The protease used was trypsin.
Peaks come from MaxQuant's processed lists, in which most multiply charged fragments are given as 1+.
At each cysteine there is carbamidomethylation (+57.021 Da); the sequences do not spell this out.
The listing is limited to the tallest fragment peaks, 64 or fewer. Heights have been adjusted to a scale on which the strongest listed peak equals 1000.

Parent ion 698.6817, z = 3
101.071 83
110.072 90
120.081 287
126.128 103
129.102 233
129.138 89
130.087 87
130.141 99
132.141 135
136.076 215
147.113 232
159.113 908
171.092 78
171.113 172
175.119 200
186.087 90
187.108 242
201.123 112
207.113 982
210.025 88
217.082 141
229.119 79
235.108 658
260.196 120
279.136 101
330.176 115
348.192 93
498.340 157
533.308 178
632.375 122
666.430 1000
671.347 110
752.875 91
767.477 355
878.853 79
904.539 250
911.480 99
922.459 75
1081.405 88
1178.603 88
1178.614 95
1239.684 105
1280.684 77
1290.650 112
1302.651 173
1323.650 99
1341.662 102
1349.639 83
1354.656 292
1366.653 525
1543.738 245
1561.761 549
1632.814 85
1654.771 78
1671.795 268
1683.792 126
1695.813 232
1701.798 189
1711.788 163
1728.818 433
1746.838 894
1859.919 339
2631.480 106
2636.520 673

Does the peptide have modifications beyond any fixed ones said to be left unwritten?
The answer is no.

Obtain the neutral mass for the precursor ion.
Taking the proton mass 1.00728 off the m/z and then multiplying by 3 gives 2093.023 Da.

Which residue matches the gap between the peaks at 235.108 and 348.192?
Observed difference: 113.084. Matching residue: leucine or isoleucine (L/I). Residue mass: 113.084.

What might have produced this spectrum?
SFIGQGYYNCHTPAPILR
Certainty: 99%

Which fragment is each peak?
y6 (666.430), a2 (207.113), y15 (1746.838), b2 (235.108), y13 (1561.761), y15-H2O (1728.818), y7 (767.477), y16 (1859.919), immonium F (120.081), y14-H2O (1671.795), y8 (904.539), y13-H2O (1543.738), immonium Y (136.076), y1 (175.119), internal IG (171.113), y4 (498.340), y11++ (671.347), y11 (1341.662), y10 (1178.614), b3 (348.192), y12++ (752.875), immonium H (110.072), internal GQ (186.087), immonium Q (101.071)

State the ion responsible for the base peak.
That peak, m/z 666.430, is y6: the last 6 residues (PAPILR), charge 1+.

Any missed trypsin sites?
No missed sites.

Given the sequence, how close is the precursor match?
Theoretical m/z = 698.6790, thus error = +3.8 ppm.